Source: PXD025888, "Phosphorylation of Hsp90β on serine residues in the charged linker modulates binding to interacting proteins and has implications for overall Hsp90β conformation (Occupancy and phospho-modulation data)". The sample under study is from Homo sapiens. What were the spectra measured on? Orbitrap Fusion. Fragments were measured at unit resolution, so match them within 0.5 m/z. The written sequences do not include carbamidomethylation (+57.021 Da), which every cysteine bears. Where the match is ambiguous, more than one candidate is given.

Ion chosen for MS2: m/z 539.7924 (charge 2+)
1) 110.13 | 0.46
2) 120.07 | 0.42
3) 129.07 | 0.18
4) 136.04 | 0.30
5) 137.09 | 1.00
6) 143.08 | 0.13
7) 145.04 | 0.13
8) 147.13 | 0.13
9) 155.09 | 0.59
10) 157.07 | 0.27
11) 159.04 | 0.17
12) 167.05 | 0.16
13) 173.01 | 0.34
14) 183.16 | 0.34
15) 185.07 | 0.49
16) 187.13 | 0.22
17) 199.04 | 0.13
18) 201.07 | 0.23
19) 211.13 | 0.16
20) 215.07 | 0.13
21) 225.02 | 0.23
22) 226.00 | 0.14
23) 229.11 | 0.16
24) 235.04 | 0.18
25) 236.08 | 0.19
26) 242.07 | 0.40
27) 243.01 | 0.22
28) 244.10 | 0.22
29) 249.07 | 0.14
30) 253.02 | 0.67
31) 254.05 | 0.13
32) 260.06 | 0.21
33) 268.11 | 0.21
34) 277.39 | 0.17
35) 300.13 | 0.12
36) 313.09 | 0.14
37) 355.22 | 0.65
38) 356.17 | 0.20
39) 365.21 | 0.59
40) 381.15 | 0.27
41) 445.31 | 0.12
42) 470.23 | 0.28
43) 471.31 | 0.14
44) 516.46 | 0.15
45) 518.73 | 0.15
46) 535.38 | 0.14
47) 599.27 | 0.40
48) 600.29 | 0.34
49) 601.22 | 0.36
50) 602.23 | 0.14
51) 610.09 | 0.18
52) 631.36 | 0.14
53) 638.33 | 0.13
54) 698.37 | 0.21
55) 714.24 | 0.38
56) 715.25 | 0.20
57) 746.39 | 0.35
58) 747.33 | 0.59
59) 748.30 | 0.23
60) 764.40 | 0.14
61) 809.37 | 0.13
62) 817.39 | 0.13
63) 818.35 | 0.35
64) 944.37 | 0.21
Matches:
- DHQYGLPIK[Label:13C(6)15N(2)] - high
Elemental formula: C43[13C]6H75N11[15N]2O14
Theoretical neutral mass: 1077.5698 Da
Error: +0.4 ppm
Intensity explained: 35%
Neutral mass: 1077.570 Da
Marked peaks: {"110.13": "imm H", "136.04": "imm Y", "137.09": "y(1)-H2O", "155.09": "y(1)", "225.02": "a(2)", "235.04": "b(2)-H2O", "253.02": "b(2)", "268.11": "y(2) or y(5)^2", "365.21": "y(3)", "381.15": "b(3)", "535.38": "y(5)", "601.22": "b(5)", "602.23": "b(5) M+1", "698.37": "y(6)", "714.24": "b(6)", "715.25": "b(6) M+1"}